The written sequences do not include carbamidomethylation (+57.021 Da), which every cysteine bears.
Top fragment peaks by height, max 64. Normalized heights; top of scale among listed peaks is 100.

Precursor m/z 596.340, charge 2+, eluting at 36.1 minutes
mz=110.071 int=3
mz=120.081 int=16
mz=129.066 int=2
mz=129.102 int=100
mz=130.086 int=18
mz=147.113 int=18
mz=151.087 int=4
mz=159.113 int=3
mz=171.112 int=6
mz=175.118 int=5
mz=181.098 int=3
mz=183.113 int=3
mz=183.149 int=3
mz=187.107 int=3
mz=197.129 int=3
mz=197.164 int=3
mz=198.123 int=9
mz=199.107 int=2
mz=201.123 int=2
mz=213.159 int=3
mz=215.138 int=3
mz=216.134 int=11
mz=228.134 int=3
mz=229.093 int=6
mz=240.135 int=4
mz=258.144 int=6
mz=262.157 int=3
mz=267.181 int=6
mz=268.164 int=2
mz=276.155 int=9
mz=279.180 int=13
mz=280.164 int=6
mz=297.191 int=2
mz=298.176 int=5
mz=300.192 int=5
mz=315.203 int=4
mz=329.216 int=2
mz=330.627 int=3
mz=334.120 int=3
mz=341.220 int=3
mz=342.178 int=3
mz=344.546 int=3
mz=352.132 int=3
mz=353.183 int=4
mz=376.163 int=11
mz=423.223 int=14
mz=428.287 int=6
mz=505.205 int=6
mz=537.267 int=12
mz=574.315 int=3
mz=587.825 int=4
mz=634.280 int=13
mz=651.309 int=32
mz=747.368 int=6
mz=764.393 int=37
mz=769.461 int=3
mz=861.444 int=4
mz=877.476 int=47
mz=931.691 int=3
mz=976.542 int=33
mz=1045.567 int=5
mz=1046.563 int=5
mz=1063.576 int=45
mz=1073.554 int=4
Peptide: KSVLINNFEK
How sure: 0.99
Mods: none
Molecular formula: C54H90N14O16
Calculated monoisotopic mass: 1190.6659 Da
Matched intensity: 82%
Protein's organism: Homo sapiens
Order not shown by the fragments: none
Assignments: 120.081: F immonium; 129.102: y1-H2O; 130.086: y1-NH3; 147.113: y1; 159.113: int SV-CO; 187.107: int SV; 198.123: b2-H2O; 199.107: b2-NH3; 213.159: int VL; 216.134: b2; 228.134: int IN; 229.093: int NN; 258.144: y2-H2O; 276.155: y2; 297.191: b3-H2O; 298.176: b3-NH3; 300.192: int SVL; 315.203: b3; 341.220: int LIN; 342.178: int INN; 376.163: int NNF; 423.223: y3; 428.287: b4; 505.205: int NNFE; 537.267: y4; 587.825: parent-NH3^2+; 634.280: y5-NH3; 651.309: y5; 747.368: y6-NH3; 764.393: y6; 769.461: b7; 877.476: y7; 976.542: y8; 1045.567: b9; 1046.563: b9 iso1; 1063.576: y9

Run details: This one is from Homo sapiens. The fragments were produced by HCD.